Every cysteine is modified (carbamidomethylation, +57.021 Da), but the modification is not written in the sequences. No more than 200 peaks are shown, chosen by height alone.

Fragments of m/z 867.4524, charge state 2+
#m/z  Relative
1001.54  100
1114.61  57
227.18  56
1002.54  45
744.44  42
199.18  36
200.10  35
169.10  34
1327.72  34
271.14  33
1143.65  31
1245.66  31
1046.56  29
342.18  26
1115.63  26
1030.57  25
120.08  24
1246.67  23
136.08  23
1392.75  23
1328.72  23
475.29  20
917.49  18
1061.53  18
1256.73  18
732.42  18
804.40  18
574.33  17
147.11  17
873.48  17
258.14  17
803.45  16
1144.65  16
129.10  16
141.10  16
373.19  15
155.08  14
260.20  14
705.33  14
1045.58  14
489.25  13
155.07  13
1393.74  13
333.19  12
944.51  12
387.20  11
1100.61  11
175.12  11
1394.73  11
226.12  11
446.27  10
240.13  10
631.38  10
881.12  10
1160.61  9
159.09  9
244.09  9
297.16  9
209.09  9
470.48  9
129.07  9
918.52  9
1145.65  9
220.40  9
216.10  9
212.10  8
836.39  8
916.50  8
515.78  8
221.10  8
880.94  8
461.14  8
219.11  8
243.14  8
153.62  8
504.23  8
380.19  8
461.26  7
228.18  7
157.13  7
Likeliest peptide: GAAAAFMLGAEGIQLGTR (very strong)
Chemical formula: C75H124N22O23S
Theoretical neutral mass: 1732.8930 Da
Error: -1.6 ppm
Cleavages seen: 14 of 17
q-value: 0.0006
Neutral mass: 1732.890 Da
Fragment matches: 1001.54 (y10) | 1114.61 (y11) | 1002.54 (y10 isotope) | 744.44 (y7) | 200.10 (b3) | 271.14 (b4) | 1245.66 (y12) | 342.18 (b5) | 120.08 (Imm-F) | 1246.67 (y12 isotope) | 574.33 (y5) | 873.48 (y8) | 373.19 (int MLGA) | 489.25 (b6) | 333.19 (y3) | 944.51 (y9) | 175.12 (y1) | 446.27 (y4) | 129.07 (b2) | 243.14 (a4)

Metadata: Recorded for this sample: organism: Clostridium kluyveri-dominated enrichment culture; material: cell pellet; medium: mineral medium. The digestion used trypsin. The instrument in this experiment was Q Exactive; ions were fragmented by HCD.